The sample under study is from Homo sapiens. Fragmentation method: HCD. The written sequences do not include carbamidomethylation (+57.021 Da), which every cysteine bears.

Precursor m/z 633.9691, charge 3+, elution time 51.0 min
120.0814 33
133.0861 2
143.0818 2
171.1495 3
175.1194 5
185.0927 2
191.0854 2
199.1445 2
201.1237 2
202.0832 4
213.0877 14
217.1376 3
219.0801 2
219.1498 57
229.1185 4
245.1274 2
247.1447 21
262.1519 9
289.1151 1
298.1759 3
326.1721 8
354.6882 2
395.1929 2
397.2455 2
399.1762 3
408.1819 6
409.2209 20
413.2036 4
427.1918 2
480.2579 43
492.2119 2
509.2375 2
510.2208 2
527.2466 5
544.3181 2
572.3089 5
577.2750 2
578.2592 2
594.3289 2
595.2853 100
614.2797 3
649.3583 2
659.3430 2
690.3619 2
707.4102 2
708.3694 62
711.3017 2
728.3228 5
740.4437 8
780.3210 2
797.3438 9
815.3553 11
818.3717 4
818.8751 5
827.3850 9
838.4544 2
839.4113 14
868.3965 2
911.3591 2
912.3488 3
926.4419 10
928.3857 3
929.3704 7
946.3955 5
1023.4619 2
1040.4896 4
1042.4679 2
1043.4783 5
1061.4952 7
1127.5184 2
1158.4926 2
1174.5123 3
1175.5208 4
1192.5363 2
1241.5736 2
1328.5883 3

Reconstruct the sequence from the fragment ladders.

Precursor m/z 633.9691 at 3+ works out to 1898.885 Da neutral mass.

y series | from C-terminus | start H2O + H+ (19.018):
y1 175.1194: +156.1016 = R
y2 262.1519: +87.0325 = S
y3 409.2209: +147.0690 = F
y4 480.2579: +71.0370 = A
y5 595.2853: +115.0274 = D
y6 708.3694: +113.0841 = L/I
y7 839.4113: +131.0419 = M
y8 926.4419: +87.0306 = S
y9 1040.4896: +114.0477 = N
y10 1127.5184: +87.0288 = S
y12 1328.5883: +201.0699 = a gap that could be N + S
MH+ - last y ion: 571.30 = a gap that this step does not resolve

b series, N-terminal residue first, counted from a proton (1.007):
b2 247.1447: +246.1374 = a gap that could be F + V
b? 572.3089: +325.1642 = a gap that this step does not resolve
b? 659.3430: +87.0341 = S
b? 1061.4952: +402.1522 = a gap that this step does not resolve
b? 1192.5363: +131.0411 = M

Given the precursor mass, the b ion at 659.3430 and the y ion at 1127.5184 break bonds that are 114.04 apart: N

So far the sequence reads [246.1374][325.1642]SNSNSMLDAFSR, with masses in place of the unread parts. Read L as L or I.

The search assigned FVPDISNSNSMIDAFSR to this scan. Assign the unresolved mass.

246.1374 Da is FV, whose residues add up to 246.137.
325.1642 Da is PDI, whose residues add up to 325.164.
The whole peptide comes to 1898.883 Da, against 1898.885 measured.

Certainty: 99%
Annotation: 120.0814 (immonium F), 175.1194 (y1), 185.0927 (internal PD-CO), 191.0854 (internal SM-CO), 201.1237 (internal IS), 202.0832 (internal SN), 213.0877 (internal PD), 219.0801 (internal SM), 219.1498 (a2), 229.1185 (internal DI), 245.1274 (y2-NH3), 247.1447 (b2), 262.1519 (y2), 289.1151 (internal SNS), 326.1721 (internal PDI), 354.6882 (y6++), 409.2209 (y3), 413.2036 (internal PDIS), 480.2579 (y4), 527.2466 (internal PDISN), 544.3181 (a5), 572.3089 (b5), 577.2750 (y5-H2O), 578.2592 (y5-NH3), 595.2853 (y5), 614.2797 (internal PDISNS), 659.3430 (b6), 690.3619 (y6-H2O), 708.3694 (y6), 818.3717 (y15-H2O++), 818.8751 (y15-NH3++), 827.3850 (y15++), 839.4113 (y7), 868.3965 (y16-NH3++), 926.4419 (y8), 1023.4619 (y9-NH3), 1040.4896 (y9), 1043.4783 (b10-H2O), 1061.4952 (b10), 1127.5184 (y10), 1192.5363 (b11), 1328.5883 (y12)